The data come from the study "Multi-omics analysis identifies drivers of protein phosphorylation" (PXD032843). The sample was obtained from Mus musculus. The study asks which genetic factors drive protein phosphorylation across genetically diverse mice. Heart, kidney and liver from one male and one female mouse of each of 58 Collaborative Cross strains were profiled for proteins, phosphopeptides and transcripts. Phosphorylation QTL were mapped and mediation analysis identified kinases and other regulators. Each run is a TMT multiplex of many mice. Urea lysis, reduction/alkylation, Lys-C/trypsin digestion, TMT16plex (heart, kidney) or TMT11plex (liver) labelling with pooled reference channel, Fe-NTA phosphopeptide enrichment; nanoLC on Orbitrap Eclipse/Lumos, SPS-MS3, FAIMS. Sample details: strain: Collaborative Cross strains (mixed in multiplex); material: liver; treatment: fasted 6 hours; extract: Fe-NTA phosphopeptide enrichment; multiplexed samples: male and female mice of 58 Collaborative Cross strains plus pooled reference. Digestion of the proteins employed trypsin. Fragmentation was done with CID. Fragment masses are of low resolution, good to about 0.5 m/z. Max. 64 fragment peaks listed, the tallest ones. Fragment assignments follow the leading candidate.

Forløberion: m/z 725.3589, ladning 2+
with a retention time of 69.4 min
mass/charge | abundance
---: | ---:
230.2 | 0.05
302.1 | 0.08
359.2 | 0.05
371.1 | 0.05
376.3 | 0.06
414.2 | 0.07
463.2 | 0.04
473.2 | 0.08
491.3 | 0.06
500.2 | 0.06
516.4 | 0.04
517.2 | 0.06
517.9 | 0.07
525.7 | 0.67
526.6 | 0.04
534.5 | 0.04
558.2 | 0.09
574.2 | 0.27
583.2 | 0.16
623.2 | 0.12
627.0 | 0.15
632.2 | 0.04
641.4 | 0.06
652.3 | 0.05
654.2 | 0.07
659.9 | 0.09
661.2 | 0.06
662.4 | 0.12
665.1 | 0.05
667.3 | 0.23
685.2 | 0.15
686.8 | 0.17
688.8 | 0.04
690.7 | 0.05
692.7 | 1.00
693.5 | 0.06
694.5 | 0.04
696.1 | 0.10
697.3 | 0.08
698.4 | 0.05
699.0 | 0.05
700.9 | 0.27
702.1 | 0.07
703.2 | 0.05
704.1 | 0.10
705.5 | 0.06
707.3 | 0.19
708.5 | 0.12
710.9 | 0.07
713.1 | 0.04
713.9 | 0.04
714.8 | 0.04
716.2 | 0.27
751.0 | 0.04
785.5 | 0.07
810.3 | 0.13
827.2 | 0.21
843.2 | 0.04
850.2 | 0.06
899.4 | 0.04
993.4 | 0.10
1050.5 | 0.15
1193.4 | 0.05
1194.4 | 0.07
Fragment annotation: {"y2": 302.1, "b1": 359.2, "y3-H3PO4": 371.1, "b8-H3PO4 2+": 525.7, "b3": 558.2, "b9-H3PO4 2+": 574.2, "y5": 623.2, "b4-NH3": 654.2, "precursor-H2O 2+": 716.2, "b5-NH3": 810.3, "b5": 827.2, "y9-H3PO4": 993.4, "b8-H3PO4": 1050.5}
Peptide call: [+229.1629]-EAQLRPGS[+79.9663]PW
Match probability: 98%
Mods: a TMT 6/10/11-plex tag on the N-terminus and phosphorylation on S8; Monoisotopic mass: 1448.7016 Da; Mass error: +1.1 ppm; Intensity explained: 32%; Backbone bonds with an ion: 4 of 9; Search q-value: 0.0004; Source protein: Trafficking protein, kinesin binding 1 (Trak1, A0A1B0GRP1); Observed mass: 1448.703 Da